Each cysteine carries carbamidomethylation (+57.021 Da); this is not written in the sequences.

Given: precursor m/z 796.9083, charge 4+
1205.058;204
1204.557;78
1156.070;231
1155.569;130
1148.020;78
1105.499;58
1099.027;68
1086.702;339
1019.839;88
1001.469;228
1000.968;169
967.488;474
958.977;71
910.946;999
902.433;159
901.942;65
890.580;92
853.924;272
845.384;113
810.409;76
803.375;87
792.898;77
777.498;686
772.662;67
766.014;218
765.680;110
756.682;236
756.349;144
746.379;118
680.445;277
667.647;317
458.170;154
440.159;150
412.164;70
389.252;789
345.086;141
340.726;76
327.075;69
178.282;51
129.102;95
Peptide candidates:
- KDEVCVNPYHYQRVET(ph)PVLPPVLVPR (55%)
Observed mass: 3183.604 Da
Peaks accounted for:
y6^2+: 340.726
y7^2+: 389.252
y6: 680.445
b18^3+: 765.680
b18^3+ isotope: 766.014
y7: 777.498
b19^3+: 803.375
b7: 845.384
y8: 890.580
b16-H3PO4^2+: 1000.968
b16-H3PO4^2+ isotope: 1001.469
y10: 1086.702
b18-H3PO4^2+: 1099.027
b9: 1105.499
b18^2+: 1148.020
b19-H3PO4^2+: 1155.569
b19-H3PO4^2+ isotope: 1156.070
b19^2+: 1204.557
b19^2+ isotope: 1205.058

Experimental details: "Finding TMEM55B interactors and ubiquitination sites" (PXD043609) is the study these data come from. Sample: Homo sapiens. Experimental condition: strain: U2OS; material: cells; genotype: overexpression of TMEM55B-GFP; extract: GFP immunoprecipitation, gel bands. Cleaved with trypsin. The instrument was Orbitrap Fusion Lumos, and the fragmentation method was HCD.